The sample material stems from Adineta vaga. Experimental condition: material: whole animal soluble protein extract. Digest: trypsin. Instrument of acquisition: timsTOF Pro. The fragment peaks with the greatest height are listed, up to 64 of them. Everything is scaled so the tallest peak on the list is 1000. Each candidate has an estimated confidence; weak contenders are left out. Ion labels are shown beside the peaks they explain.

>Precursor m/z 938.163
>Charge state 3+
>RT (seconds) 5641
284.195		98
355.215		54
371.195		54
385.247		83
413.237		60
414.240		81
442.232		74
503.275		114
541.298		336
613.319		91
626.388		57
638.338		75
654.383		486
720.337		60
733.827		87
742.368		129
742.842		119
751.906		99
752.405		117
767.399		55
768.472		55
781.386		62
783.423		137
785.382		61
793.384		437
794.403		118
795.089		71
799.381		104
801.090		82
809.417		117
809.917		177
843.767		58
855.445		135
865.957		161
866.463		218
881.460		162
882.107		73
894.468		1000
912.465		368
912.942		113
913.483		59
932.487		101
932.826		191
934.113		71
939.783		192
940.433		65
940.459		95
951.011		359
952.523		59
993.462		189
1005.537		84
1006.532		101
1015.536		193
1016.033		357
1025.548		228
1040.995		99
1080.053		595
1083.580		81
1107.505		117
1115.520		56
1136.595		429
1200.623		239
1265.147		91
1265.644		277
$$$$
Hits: unassigned
Observed mass: 2811.467 Da